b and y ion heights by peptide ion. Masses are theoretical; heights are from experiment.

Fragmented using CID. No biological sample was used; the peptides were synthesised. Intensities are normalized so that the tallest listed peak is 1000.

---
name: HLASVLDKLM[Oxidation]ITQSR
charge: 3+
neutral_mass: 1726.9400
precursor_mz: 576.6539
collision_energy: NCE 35
ms2:
  1107.583: 20  # y9
  992.556: 20  # y8
  864.494: 180  # b8
  795.948: 440  # y14++
  777.421: 10  # b14++
  751.377: 170  # y6
  739.406: 1000  # y13++
  736.399: 110  # b7
  733.905: 20  # b13++
  703.887: 330  # y12++
  669.876: 10  # b12++
  660.371: 40  # y11++
  621.372: 70  # b6
  619.352: 20  # b11++
  610.837: 120  # y10++
  604.341: 170  # y5
  562.810: 50  # b10++
  554.295: 90  # y9++
  508.288: 50  # b5
  496.781: 220  # y8++
  491.257: 190  # y4
  489.293: 70  # b9++
  432.734: 60  # y7++
  409.219: 20  # b4
  390.210: 50  # y3
  322.187: 40  # b3
  262.151: 30  # y2
  251.150: 390  # b2

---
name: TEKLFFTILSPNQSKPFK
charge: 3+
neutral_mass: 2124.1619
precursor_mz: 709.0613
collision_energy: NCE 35
ms2:
  1258.715: 20  # y11
  1180.661: 130  # b10
  1145.631: 150  # y10
  1093.629: 150  # b9
  1032.547: 560  # y9
  1012.564: 20  # y17++
  990.035: 60  # b17++
  980.545: 320  # b8
  948.043: 1000  # y16++
  945.515: 760  # y8
  916.501: 20  # b16++
  883.996: 960  # y15++
  867.461: 240  # b7
  848.462: 120  # y7
  827.454: 740  # y14++
  803.927: 50  # b14++
  766.413: 120  # b6
  760.411: 30  # b13++
  753.919: 260  # y13++
  734.420: 60  # y6
  696.382: 50  # b12++
  680.385: 130  # y12++
  639.361: 40  # b11++
  629.861: 80  # y11++
  619.345: 130  # b5
  606.361: 120  # y5
  590.834: 70  # b10++
  573.319: 190  # y10++
  547.318: 60  # b9++
  519.329: 50  # y4
  516.777: 390  # y9++
  490.776: 50  # b8++
  473.261: 510  # y8++
  472.277: 180  # b4
  434.234: 20  # b7++
  424.735: 30  # y7++
  391.234: 220  # y3
  367.713: 20  # y6++
  359.193: 60  # b3
  310.176: 10  # b5++
  303.684: 10  # y5++
  294.181: 20  # y2
  231.098: 60  # b2

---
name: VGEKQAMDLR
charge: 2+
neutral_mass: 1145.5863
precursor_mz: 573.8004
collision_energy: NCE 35
ms2:
  990.504: 40  # y8
  972.482: 70  # b9
  861.461: 60  # y7
  859.398: 910  # b8
  744.371: 40  # b7
  733.366: 270  # y6
  613.330: 40  # b6
  605.308: 190  # y5
  542.293: 130  # b5
  534.270: 60  # y4
  524.266: 250  # y9++
  495.755: 40  # y8++
  486.745: 20  # b9++
  431.234: 80  # y7++
  414.235: 40  # b4
  403.230: 40  # y3
  367.187: 20  # y6++
  288.203: 1000  # y2
  286.140: 30  # b3
  271.650: 50  # b5++
  175.119: 80  # y1

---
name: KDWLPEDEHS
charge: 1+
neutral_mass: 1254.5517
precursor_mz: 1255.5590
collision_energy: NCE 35
ms2:
  1150.516: 920  # b9
  1127.464: 260  # y9
  1013.457: 320  # b8
  1012.437: 620  # y8
  884.415: 470  # b7
  826.358: 150  # y7
  769.388: 80  # b6
  713.274: 1000  # y6
  640.345: 10  # b5
  616.221: 10  # y5
  543.293: 60  # b4
  487.178: 30  # y4
  372.151: 10  # y3

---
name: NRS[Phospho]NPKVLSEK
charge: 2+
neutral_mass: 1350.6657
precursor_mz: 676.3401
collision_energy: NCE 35
ms2:
  1205.567: 70  # b10
  1081.529: 80  # y9
  1076.525: 60  # b9
  989.493: 200  # b8
  914.531: 200  # y8
  876.409: 60  # b7
  800.488: 360  # y7
  777.340: 100  # b6
  703.435: 20  # y6
  649.245: 100  # b5
  619.319: 1000  # y10++
  603.287: 350  # b10++
  575.340: 230  # y5
  552.193: 80  # b4
  541.268: 40  # y9++
  538.766: 80  # b9++
  495.250: 30  # b8++
  476.271: 360  # y4
  457.769: 240  # y8++
  438.708: 50  # b7++
  438.150: 110  # b3
  363.187: 180  # y3
  352.221: 10  # y6++
  325.126: 20  # b5++
  288.174: 220  # y5++
  276.155: 60  # y2
  271.151: 130  # b2